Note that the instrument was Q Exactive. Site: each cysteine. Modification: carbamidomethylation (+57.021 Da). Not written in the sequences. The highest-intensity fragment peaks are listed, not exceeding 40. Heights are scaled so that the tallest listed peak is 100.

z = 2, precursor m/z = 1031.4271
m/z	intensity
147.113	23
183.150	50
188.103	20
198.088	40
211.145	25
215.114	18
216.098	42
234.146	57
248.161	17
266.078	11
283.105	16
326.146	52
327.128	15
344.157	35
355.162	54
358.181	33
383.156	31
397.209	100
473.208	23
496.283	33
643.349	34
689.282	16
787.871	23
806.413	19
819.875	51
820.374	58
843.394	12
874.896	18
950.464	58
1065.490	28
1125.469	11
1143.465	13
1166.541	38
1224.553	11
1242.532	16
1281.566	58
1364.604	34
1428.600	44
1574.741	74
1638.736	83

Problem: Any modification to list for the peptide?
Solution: The answer is yes: phosphorylation on T2, oxidation on M6, deamidation on N7 and deamidation on N9.

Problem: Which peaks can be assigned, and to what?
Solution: {"147.113": "y1", "234.146": "y2", "397.209": "y3", "496.283": "y4", "643.349": "y5", "806.413": "y6", "950.464": "y8", "1065.490": "y9", "1166.541": "y10", "1281.566": "y11", "1428.600": "y12", "1638.736": "y14", "819.875": "y14^2+", "1364.604": "y12-CH4SO", "1574.741": "y14-CH4SO", "787.871": "y14-CH4SO^2+", "874.896": "y15-H2O^2+", "198.088": "b2-H3PO4", "326.146": "b3-H3PO4", "183.150": "internal-PI-CO", "211.145": "internal-PI", "358.181": "internal-PIM[Oxidation]", "473.208": "internal-PIM[Oxidation]N[Deamidated]", "689.282": "internal-PIM[Oxidation]N[Deamidated]TN[Deamidated]", "820.374": "y14^2+ isotope"}

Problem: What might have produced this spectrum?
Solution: NT[Phospho]QPIM[Oxidation]N[Deamidated]TN[Deamidated]GSYFVYSK (confidence 0.98)